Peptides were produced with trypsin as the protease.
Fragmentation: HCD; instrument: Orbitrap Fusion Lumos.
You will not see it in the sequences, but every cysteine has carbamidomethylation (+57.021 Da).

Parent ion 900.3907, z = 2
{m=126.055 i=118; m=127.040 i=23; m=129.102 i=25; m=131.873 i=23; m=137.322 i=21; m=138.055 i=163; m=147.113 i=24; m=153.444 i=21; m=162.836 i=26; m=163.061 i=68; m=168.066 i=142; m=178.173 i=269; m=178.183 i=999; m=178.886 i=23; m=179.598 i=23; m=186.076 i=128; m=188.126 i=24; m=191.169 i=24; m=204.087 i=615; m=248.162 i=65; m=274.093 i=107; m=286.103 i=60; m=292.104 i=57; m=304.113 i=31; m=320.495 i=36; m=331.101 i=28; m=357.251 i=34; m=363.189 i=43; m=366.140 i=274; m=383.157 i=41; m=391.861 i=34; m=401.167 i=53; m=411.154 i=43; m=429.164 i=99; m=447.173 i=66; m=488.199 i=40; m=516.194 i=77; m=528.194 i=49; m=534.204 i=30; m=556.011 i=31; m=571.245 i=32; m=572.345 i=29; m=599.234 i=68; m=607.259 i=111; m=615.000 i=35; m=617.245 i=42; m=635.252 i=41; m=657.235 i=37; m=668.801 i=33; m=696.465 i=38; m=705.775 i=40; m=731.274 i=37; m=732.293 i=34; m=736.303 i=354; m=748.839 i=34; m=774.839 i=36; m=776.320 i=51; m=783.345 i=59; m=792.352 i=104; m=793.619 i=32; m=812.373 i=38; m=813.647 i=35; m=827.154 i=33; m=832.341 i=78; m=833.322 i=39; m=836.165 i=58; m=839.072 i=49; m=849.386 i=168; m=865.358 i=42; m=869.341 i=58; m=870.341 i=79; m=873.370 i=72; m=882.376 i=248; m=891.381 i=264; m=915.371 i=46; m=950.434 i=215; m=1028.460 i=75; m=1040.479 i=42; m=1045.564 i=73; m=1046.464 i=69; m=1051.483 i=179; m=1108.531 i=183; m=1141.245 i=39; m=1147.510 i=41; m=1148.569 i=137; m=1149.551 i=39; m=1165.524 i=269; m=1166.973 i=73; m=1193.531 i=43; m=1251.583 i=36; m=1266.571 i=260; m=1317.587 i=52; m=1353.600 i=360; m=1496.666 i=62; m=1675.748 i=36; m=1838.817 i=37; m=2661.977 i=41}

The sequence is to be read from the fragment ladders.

Precursor m/z 900.3907, charge 2+, neutral mass 1798.767 Da.

Reading the y ions from the C-terminus, with water plus a proton (19.018) as the start:
y1 147.113: +128.095 = K
y2 248.162: +101.049 = T
y3 363.189: +115.027 = D
y5 607.259: +244.070 = possibly D + E, or M(+15.99) + P (order not shown)
y6 736.303: +129.044 = E
y7 849.386: +113.083 = L/I
y8 950.434: +101.048 = T
y9 1051.483: +101.049 = T
y10 1165.524: +114.041 = N
y11 1266.571: +101.047 = T
y12 1353.600: +87.029 = S
y13 1496.666: +143.066 = E(+14.02)
Subtracting the last y ion from MH+: 303.11 = a stretch that the mass alone does not identify

b-ion series, N-terminus onward, starting at 1.007 (a proton):
b? 304.113: +303.106 = a stretch that the mass alone does not identify
b? 447.173: +143.060 = E(+14.02)
b? 534.204: +87.031 = S
b? 635.252: +101.048 = T
b? 1193.531: +558.279 = a stretch that the mass alone does not identify

What the steps support is <303.106>E(me)STNTTLE<244.070>DTK; they leave the rest open. I and L are not distinguished.

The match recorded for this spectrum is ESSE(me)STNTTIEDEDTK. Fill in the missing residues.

- ESS: calculated 303.107, observed 303.106
- DE: calculated 244.070, observed 244.070
Whole peptide: calculated 1798.759 Da, measured 1798.767.

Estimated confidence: 0.90
Explained peaks:
1353.60 → y12
736.30 → y6
1165.52 → y10
891.38 → prec-H2O(2+)
1266.57 → y11
950.43 → y8
1051.48 → y9
849.39 → y7
607.26 → y5
792.35 → y14(2+)
429.16 → b4-H2O
832.34 → b8-H2O
516.19 → b5-H2O
1046.46 → b10-H2O
447.17 → b4
248.16 → y2
1496.67 → y13
286.10 → b3-H2O
783.35 → y14-H2O(2+)
1193.53 → b11
363.19 → y3
617.25 → b6-H2O
1147.51 → y10-H2O
635.25 → b6
833.32 → b8-NH3
748.84 → y13(2+)
304.11 → b3
534.20 → b5
129.10 → y1-H2O
147.11 → y1